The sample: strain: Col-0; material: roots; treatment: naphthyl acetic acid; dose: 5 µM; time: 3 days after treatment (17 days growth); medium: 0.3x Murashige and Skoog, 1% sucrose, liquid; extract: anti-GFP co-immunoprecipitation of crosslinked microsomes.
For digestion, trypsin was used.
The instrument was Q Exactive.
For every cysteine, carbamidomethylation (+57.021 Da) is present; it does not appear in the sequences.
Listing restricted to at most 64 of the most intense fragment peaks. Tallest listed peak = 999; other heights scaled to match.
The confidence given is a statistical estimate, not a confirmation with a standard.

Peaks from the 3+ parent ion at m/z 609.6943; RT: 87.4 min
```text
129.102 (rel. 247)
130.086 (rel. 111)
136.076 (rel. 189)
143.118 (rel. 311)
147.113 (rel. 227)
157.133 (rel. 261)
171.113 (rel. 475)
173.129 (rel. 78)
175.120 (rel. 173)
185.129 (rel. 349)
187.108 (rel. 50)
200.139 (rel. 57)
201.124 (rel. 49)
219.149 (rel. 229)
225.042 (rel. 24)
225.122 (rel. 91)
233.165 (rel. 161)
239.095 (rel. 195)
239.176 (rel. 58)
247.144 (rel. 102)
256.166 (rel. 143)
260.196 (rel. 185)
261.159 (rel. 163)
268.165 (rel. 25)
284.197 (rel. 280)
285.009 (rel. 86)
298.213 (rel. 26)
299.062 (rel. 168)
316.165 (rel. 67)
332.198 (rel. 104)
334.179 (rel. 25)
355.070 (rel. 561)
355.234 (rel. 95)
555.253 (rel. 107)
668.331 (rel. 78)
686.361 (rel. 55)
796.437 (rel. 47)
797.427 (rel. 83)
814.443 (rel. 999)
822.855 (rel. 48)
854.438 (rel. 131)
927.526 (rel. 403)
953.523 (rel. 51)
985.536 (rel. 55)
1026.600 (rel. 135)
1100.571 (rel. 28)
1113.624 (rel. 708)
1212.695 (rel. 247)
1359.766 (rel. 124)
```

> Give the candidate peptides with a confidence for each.
VALAIFVSVLPARDDLK
Confidence: 99%

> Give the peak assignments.
y1-H2O at 129.102 | y1-NH3 at 130.086 | a2 at 143.118 | y1 at 147.113 | internal AL-CO at 157.133 | b2 at 171.113 | internal AL at 185.129 | internal VS at 187.108 | internal FV-CO at 219.149 | internal IF-CO at 233.165 | internal FV at 247.144 | internal ALA at 256.166 | y2 at 260.196 | internal IF at 261.159 | b3 at 284.197 | internal LAI at 298.213 | internal AIF at 332.198 | b4 at 355.234 | internal PARDD at 555.253 | y7-H2O at 796.437 | y7 at 814.443 | y8 at 927.526 | y9 at 1026.600 | y10 at 1113.624 | y11 at 1212.695 | y12 at 1359.766

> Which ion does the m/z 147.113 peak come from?
m/z 147.113 represents y1, namely the last residue (K), charge 1+.

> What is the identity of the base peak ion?
At m/z 814.443 the ion is y7, which denotes the last 7 residues (PARDDLK), charge 1+.

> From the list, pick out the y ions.
y1, y2, y7, y8, y9, y10, y11 and y12.